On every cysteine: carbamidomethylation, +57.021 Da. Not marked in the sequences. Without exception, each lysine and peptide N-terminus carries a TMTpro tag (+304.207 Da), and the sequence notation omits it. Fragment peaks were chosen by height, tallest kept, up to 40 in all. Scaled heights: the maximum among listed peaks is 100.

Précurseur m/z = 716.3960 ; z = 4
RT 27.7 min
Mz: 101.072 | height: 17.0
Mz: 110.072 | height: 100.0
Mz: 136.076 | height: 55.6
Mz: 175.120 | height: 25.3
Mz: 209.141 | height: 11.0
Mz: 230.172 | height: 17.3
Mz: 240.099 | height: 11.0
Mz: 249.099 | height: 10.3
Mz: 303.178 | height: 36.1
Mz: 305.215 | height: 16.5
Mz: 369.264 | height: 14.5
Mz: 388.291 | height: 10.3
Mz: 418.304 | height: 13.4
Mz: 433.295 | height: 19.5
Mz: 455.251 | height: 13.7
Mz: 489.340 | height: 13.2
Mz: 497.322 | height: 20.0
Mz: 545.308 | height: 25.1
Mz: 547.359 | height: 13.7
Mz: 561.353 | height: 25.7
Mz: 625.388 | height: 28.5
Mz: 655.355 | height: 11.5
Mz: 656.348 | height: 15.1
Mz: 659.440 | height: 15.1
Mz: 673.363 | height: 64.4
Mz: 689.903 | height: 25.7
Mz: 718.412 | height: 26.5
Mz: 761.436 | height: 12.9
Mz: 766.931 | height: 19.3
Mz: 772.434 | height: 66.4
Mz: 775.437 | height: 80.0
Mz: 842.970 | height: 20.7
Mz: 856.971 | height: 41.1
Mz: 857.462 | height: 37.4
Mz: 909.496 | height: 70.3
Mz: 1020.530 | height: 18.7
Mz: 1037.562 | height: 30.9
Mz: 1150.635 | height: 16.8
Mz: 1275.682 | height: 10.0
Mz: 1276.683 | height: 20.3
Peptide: KQQQQEGNYLQHVQLEQR (99%)
Chemical formula: C111[13C]14H202N34[15N]4O38 | Calculated mass: 2861.5393 Da | Error: +5.4 ppm | Explained intensity: 80% | Precursor neutral mass: 2861.555 Da
Fragment matches: imm Q 101.072, imm H 110.072, imm Y 136.076, y_1 175.120, y_2 303.178, cleaved tag 305.215, b_1(2+) 369.264, b_2(2+) 433.295, y_7(2+) 455.251, b_3(2+) 497.322, y_4 545.308, b_4(2+) 561.353, b_5(2+) 625.388, y_5-H2O 655.355, y_5-NH3 656.348, y_5 673.363, b_6(2+) 689.903, b_7(2+) 718.412, b_8-NH3(2+) 766.931, y_6 772.434, b_8(2+) 775.437, b_9(2+) 856.971, y_7 909.496, y_8-NH3 1020.530, y_8 1037.562, y_9 1150.635

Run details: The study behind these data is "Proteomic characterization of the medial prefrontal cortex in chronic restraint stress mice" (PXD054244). Species: Mus musculus. Conditions of this sample: material: medial prefrontal cortex. Enzyme used for proteolysis: trypsin. Data acquired on Orbitrap Fusion Lumos.